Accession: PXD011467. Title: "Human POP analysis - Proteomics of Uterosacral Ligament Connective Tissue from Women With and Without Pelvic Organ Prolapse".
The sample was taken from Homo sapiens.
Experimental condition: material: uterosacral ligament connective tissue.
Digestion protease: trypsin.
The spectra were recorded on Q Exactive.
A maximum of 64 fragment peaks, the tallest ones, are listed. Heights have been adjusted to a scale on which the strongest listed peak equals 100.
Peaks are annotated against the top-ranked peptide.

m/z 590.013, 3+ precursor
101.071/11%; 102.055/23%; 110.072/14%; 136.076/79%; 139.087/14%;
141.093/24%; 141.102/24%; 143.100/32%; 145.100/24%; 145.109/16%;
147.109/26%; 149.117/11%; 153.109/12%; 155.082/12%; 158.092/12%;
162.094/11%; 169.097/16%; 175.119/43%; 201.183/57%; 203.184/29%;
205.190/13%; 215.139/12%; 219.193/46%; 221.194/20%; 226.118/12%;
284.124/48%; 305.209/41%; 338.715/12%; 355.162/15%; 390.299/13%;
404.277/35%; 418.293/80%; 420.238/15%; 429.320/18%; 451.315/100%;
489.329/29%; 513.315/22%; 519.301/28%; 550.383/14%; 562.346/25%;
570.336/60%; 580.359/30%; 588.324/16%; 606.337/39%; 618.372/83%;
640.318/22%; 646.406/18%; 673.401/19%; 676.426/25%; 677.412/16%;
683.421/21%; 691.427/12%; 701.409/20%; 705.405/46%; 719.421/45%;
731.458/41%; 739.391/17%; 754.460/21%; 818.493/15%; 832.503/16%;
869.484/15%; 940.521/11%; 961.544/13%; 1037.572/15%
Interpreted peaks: 175.119 y1 | 513.315 y4 | 570.336 y5 | 683.421 y6 | 754.460 y7 | 869.484 y8 | 940.521 y9 | 1037.572 y10 | 418.293 b1 | 489.329 b2 | 618.372 b3 | 731.458 b4 | 158.092 y1-NH3 | 390.299 a1 | 284.124 PAD internal | 355.162 PADA internal | 101.071 imm(Q) | 102.055 imm(E)
Assignment: (+304.21)-LAELPADALGPLQR
Estimated probability: 99%
Cleavages seen: 11 of 13
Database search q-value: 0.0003
Source protein: Insulin-like growth factor-binding protein complex acid labile subunit (IGFALS, P35858)
Position in protein: 470-483
Precursor neutral mass: 1767.017 Da